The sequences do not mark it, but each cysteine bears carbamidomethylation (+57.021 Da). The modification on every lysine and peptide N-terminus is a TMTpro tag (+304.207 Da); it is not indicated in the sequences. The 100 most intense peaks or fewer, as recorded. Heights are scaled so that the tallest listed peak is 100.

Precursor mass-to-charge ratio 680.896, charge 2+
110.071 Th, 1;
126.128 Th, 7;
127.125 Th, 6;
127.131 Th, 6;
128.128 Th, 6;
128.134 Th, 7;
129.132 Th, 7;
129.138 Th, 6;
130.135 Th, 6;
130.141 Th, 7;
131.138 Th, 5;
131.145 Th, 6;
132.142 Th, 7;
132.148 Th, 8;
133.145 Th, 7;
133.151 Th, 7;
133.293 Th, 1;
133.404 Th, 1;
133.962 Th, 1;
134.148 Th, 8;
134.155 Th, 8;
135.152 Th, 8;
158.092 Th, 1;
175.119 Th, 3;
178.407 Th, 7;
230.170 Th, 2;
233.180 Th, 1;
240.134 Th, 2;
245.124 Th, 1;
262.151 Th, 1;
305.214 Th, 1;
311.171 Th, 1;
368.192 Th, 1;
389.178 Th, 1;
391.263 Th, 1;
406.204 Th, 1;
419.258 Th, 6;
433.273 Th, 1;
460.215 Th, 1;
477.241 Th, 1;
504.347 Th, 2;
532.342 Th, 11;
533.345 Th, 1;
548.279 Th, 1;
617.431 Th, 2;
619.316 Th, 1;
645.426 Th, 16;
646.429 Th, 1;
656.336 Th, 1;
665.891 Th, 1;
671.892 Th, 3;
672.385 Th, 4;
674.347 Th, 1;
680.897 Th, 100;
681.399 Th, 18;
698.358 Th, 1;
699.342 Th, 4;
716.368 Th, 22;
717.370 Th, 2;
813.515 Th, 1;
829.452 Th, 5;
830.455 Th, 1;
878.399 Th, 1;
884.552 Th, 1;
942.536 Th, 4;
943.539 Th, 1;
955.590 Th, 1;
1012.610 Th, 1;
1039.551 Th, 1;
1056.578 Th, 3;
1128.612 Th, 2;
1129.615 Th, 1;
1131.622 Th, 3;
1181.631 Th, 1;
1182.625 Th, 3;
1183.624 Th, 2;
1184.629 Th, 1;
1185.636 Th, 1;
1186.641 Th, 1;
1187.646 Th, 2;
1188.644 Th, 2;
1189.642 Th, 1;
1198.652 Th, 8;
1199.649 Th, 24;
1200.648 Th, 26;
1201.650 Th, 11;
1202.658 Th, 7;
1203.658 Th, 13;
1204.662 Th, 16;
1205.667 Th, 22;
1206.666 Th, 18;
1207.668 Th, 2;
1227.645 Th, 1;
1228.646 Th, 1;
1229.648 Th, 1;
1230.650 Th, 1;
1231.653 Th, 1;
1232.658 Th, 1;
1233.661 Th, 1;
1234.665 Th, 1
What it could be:
1. NLIPAAAGSSR, 99%
Elemental formula: C52[13C]7H102N16[15N]2O18
Calculated monoisotopic mass: 1359.7795 Da
Share of listed intensity explained: 63%
Cleavages seen: 10 of 10
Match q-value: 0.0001
Protein's organism: Homo sapiens
Marked peaks:
- y1, 175.12
- y2, 262.15
- y4, 406.20
- y5, 477.24
- y6, 548.28
- y7, 619.32
- y8, 716.37
- y9, 829.45
- y10, 942.54
- b1, 419.26
- b2, 532.34
- b3, 645.43
- b5, 813.52
- b6, 884.55
- b7, 955.59
- b8, 1012.61
- y1-NH3, 158.09
- y2-NH3, 245.12
- y4-NH3, 389.18
- y5-NH3, 460.22
- y8-H2O, 698.36
- y8-NH3, 699.34
- a1, 391.26
- a2, 504.35
- a3, 617.43
- p-H2O++, 671.89
- p-NH3++, 672.39
- p++, 680.90
- int PAA, 240.13
- int PAAA, 311.17
- int PAAAG, 368.19
- cleaved tag, 305.21
- tag reporter, 126.13
- tag reporter, 127.13
- tag reporter, 127.13
- tag reporter, 128.13
- tag reporter, 128.13
- tag reporter, 129.13
- tag reporter, 129.14
- tag reporter, 130.14
- tag reporter, 130.14
- tag reporter, 131.14
- tag reporter, 131.15
- tag reporter, 132.14
- tag reporter, 132.15
- tag reporter, 133.15
- tag reporter, 133.15
- tag reporter, 134.15
- tag reporter, 134.16
- tag reporter, 135.15
- b2 isotope, 533.35
- b3 isotope, 646.43
- p++ isotope, 681.40
- y8 isotope, 717.37
- y9 isotope, 830.46
- y10 isotope, 943.54

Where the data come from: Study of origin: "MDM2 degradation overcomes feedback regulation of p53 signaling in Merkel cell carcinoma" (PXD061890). The sample derives from Homo sapiens. Digestion enzyme: trypsin. Acquired on Orbitrap Fusion Lumos with HCD.